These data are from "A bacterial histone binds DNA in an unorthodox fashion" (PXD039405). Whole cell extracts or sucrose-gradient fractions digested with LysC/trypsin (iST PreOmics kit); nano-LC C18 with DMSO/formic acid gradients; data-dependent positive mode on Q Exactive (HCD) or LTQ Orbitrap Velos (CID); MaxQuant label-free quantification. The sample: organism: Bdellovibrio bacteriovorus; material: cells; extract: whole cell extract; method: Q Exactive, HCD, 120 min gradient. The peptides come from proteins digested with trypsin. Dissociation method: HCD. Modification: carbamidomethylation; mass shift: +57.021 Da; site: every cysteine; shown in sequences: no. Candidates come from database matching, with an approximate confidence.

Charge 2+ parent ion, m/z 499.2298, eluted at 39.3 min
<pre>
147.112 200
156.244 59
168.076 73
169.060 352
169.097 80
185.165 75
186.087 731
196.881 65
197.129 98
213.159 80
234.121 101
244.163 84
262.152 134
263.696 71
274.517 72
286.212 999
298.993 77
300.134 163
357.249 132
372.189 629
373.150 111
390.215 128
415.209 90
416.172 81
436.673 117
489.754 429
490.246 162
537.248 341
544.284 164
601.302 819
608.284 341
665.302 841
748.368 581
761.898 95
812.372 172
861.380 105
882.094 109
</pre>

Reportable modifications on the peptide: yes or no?
Yes: oxidation on M6.

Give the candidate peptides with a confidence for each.
ANFGAM(+15.99)QSR
Match probability: 99%

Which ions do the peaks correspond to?
262.15 (y2+), 390.22 (y3+), 537.25 (y4+), 608.28 (y5+), 665.30 (y6+), 812.37 (y7+), 186.09 (b2+), 544.28 (y5-CH4SO+), 168.08 (b2-H2O+), 169.06 (b2-NH3+), 373.15 (b4-NH3+)

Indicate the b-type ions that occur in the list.
b2.

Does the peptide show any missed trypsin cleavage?
There are none.

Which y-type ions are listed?
y2, y3, y4, y5, y6 and y7.

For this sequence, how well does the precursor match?
Theoretical m/z 499.2296; mass error +0.3 ppm.